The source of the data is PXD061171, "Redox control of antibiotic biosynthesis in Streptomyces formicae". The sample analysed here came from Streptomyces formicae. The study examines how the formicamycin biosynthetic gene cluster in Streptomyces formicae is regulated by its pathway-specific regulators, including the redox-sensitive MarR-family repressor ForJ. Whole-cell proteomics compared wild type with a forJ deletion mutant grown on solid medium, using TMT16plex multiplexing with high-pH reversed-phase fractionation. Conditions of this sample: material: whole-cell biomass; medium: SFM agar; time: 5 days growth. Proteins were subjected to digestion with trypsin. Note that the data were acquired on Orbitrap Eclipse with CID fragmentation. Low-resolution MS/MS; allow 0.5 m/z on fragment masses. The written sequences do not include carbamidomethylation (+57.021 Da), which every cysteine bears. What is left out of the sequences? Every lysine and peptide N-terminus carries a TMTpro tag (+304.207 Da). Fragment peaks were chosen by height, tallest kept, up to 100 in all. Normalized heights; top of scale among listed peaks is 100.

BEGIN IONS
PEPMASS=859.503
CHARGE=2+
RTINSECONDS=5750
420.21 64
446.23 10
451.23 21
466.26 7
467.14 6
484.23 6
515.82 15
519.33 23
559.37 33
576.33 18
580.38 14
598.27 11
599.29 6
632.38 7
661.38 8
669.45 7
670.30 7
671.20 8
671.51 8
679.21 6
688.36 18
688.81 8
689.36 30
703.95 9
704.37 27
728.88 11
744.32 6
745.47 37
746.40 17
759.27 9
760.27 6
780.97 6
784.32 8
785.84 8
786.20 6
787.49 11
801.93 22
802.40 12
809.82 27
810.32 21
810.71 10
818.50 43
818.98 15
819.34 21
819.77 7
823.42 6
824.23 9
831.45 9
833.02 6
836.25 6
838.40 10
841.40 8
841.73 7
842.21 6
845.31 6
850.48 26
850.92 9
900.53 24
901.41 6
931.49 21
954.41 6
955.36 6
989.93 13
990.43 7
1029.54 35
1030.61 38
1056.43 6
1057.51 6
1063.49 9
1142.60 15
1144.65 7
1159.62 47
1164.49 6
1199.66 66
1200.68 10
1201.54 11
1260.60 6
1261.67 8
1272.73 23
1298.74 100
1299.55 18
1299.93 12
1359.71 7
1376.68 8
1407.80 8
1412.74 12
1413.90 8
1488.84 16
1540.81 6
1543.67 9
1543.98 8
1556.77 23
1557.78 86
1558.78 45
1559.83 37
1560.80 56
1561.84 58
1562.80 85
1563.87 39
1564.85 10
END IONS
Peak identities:
y4 446.23
y5 +I 559.37
y6 +E 688.36
y7 +V 787.49
y8 +L 900.53
y9 +E 1029.54
y10 +I 1142.60
y11 +G 1199.66
y12 +V 1298.74
b1 +D 420.21
b2 +V 519.33
b3 +G 576.33
b4 +I 689.36
b5 +E 818.50
b6 +L 931.49
b7 +V 1030.61
b8 +E 1159.62
b9 +I 1272.73
b10 +S 1359.71
b12 +AL 1543.98
b11-H2O 1412.74
a4 661.38
precursor-H2O++ 850.48
y8 isotope 901.41
y11 isotope 1200.68
y12 isotope 1299.55
b11-H2O isotope 1413.90
Top candidate: DVGIELVEISALR (secure)
Modifications: only the fixed ones
Calculated mass: 1716.9946 Da
Cleavages seen: 11 of 12
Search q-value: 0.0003
Protein match: Anthranilate phosphoribosyltransferase (trpD, A0A291Q5S6)
Location: 265-277
Taxon: Streptomyces formicae
Residues the ladder does not order: A11-L12